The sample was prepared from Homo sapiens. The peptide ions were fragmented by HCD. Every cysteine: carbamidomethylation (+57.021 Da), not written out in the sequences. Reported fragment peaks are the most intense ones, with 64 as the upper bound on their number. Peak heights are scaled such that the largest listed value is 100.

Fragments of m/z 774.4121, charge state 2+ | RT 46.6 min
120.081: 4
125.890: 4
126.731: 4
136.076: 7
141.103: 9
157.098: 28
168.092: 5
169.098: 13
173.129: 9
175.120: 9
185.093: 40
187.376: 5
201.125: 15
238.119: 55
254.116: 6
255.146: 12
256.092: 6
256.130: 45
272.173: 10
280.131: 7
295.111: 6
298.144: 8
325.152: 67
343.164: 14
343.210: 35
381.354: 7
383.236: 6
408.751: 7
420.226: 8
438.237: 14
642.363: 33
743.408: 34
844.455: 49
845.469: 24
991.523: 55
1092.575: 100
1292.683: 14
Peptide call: SPASITFTTGLEAPR - 99%
Chemical formula: C68H110N18O23
Precursor mass error: +6.8 ppm
Explained intensity: 86%
Bonds covered: 11 of 14
Source protein: Tenascin-X (TNXB, P22105)
Position in protein: 3923-3937
Protein's organism: Homo sapiens
Precursor neutral mass: 1546.810 Da
What each peak is: y1 175.120; y2 272.173; y3 343.210; y6 642.363; y7 743.408; y8 844.455; y9 991.523; y10 1092.575; y12 1292.683; b2 185.093; b3 256.130; b4 343.164; y2-NH3 255.146; b3-H2O 238.119; b4-H2O 325.152; b5-H2O 438.237; a2 157.098; internal PA-CO 141.103; internal PA 169.098; internal SI-CO 173.129; internal SI 201.125; immonium F 120.081